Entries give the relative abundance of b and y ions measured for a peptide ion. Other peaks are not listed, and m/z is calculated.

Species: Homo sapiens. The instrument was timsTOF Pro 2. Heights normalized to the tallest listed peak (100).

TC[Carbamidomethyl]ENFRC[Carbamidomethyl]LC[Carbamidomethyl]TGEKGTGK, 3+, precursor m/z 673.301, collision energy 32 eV
262.086:57% b2+, 389.209:76% y8++,
391.128:100% b3+, 404.674:76% b6++,
484.689:60% b7++, 490.298:47% y5+,
525.766:67% y10++, 541.231:78% b8++,
621.247:56% b9++, 676.362:95% y7+,
683.832:54% y12++, 757.366:54% y13++,
764.802:60% b12++, 777.410:64% y8+,
808.341:32% b6+, 814.388:72% y14++,
878.909:72% y15++, 937.441:38% y9+,
958.924:60% y16++, 968.371:36% b7+,
1050.525:29% y10+, 1081.455:32% b8+

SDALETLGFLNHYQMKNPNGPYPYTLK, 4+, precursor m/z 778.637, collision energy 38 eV
274.103:49% b3+, 387.187:35% b4+,
516.230:39% b5+, 575.301:46% y10++,
617.278:24% b6+, 621.361:40% y5+,
784.424:51% y6+, 795.383:100% b14++,
881.477:37% y7+, 938.498:35% y8+,
1047.536:31% b10+, 1052.541:65% y9+,
1087.520:54% b19++, 1089.544:28% y18++,
1149.594:42% y10+, 1163.078:67% y19++,
1191.589:39% y20++, 1248.131:27% y21++,
1298.655:48% y22++

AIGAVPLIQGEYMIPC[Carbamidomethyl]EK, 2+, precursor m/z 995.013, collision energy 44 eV
242.150:36% b3+, 276.155:31% y2+,
313.187:55% b4+, 412.255:55% b5+,
436.186:14% y3+, 509.308:37% b6+,
533.239:100% y4+, 622.392:18% b7+,
646.323:19% y5+, 735.476:23% b8+,
777.363:13% y6+, 863.535:16% b9+,
920.556:15% b10+, 940.427:22% y7+,
1049.599:16% b11+, 1069.469:3% y8+,
1126.491:29% y9+, 1212.662:17% b12+,
1254.549:36% y10+, 1343.703:8% b13+,
1367.633:17% y11+, 1456.787:33% b14+,
1577.770:23% y13+

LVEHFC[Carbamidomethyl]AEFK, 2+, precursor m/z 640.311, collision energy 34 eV
294.181:93% y2+, 423.224:45% y3+,
479.261:35% b4+, 494.261:37% y4+,
626.330:54% b5+, 654.292:39% y5+,
786.360:24% b6+, 801.360:100% y6+,
857.397:5% b7+, 938.419:92% y7+,
986.440:77% b8+, 1067.462:56% y8+,
1133.508:23% b9+, 1166.530:30% y9+

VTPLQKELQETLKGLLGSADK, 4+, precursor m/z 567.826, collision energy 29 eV
352.203:36% y7++, 444.761:100% y9++,
519.303:79% b9++, 680.378:82% y13++,
760.420:70% y8+, 865.488:82% y16++,
929.518:67% y17++, 1001.599:57% y10+,
1102.647:17% y11+

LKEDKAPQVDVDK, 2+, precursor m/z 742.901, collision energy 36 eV
361.208:92% y3+, 476.235:64% y4+,
486.256:70% b4+, 614.351:67% b5+,
685.388:100% b6+, 800.415:97% y7+,
871.452:59% y8+, 999.547:51% y9+,
1009.568:52% b9+, 1223.663:44% b11+,
1243.616:56% y11+, 1338.690:58% b12+

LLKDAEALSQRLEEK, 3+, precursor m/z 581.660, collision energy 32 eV
227.175:41% b2+, 276.155:48% y2+,
445.241:52% y7++, 470.297:36% b4+,
501.783:26% y8++, 518.282:37% y4+,
537.301:47% y9++, 541.334:36% b5+,
601.822:47% y10++, 637.341:100% y11++,
669.891:29% b12++, 670.377:60% b6+,
674.383:46% y5+, 694.854:88% y12++,
734.412:34% b13++, 741.414:21% b7+,
758.902:100% y13++, 798.933:45% b14++,
802.442:48% y6+, 815.444:51% y14++,
854.498:26% b8+, 889.474:42% y7+,
1002.558:19% y8+, 1073.595:24% y9+,
1273.675:12% y11+, 1388.702:20% y12+

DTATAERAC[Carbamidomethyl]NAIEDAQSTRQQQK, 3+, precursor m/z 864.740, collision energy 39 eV
537.786:100% y9++, 637.793:85% b12++,
687.390:60% y5+, 759.828:74% b14++,
875.469:60% y7+, 924.437:36% y16++,
1003.528:83% y8+, 1095.496:66% b20++,
1159.525:91% b21++, 1274.579:55% b12+

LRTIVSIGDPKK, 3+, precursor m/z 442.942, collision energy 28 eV
275.208:4% y2+, 371.240:40% b3+,
372.261:88% y3+, 392.258:47% b7++,
484.324:66% b4+, 487.287:56% y4+,
544.309:81% y5+, 583.393:36% b5+,
657.393:20% y6+, 670.425:100% b6+,
744.425:75% y7+, 783.509:32% b7+,
843.493:39% y8+, 955.557:41% b9+,
956.578:30% y9+

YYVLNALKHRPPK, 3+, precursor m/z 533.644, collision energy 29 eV
244.166:32% y2+, 327.134:46% b2+,
341.218:46% y3+, 381.740:89% y6++,
426.202:4% b3+, 438.282:55% y7++,
473.801:41% y8++, 497.319:25% y4+,
530.822:91% y9++, 539.286:42% b4+,
587.364:85% y10++, 634.378:74% y5+,
636.899:100% y11++, 653.329:16% b5+,
678.383:21% b11++, 718.430:58% y12++,
724.366:29% b6+, 762.473:69% y6+,
875.557:44% y7+, 946.594:35% y8+,
965.545:41% b8+, 1060.637:26% y9+

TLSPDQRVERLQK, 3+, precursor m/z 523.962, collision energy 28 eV
215.139:14% b2+, 302.171:16% b3+,
514.251:24% b5+, 528.817:50% y8++,
544.357:26% y4+, 586.331:24% y9++,
591.815:39% b10++, 634.857:61% y10++,
673.399:23% y5+, 678.373:100% y11++,
712.386:12% b12++, 734.915:23% y12++,
772.468:9% y6+, 897.479:14% b8+